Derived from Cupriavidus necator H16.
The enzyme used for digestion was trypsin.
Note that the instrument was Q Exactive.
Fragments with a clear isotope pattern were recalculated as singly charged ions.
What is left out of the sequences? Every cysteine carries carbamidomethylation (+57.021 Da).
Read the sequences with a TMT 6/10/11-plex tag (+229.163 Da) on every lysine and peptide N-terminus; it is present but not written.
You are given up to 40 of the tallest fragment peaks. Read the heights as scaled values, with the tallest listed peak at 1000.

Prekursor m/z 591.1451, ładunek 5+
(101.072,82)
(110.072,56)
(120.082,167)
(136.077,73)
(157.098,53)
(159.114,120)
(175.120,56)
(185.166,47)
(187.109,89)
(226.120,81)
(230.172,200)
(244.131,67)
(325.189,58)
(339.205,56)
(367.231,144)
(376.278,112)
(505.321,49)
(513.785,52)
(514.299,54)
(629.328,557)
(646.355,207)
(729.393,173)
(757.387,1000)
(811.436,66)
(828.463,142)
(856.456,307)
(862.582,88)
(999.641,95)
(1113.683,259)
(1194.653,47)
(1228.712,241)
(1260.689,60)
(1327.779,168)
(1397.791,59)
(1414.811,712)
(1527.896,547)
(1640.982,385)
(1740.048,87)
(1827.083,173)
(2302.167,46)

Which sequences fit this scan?
HFDQVIGVSVLLSVDNHKEK
Assignment confidence: high
Other contenders: -

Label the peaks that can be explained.
376.278	y1
505.321	y2
862.582	y3
999.641	y4
1113.683	y5
1228.712	y6
1327.779	y7
1414.811	y8
1527.896	y9
1640.982	y10
1740.048	y11
1827.083	y12
367.231	b1
514.299	b2
629.328	b3
757.387	b4
856.456	b5
513.785	b7(2+)
1397.791	y8-NH3
1194.653	b9-H2O
729.393	a4
828.463	a5
157.098	int(GV)
159.114	int(VS-CO)
187.109	int(VS)
226.120	int(GVS-H2O)
244.131	int(GVS)
101.072	imm Q
110.072	imm H
120.082	imm F
230.172	tag ion

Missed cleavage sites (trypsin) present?
Yes; the enzyme missed 1, after K18.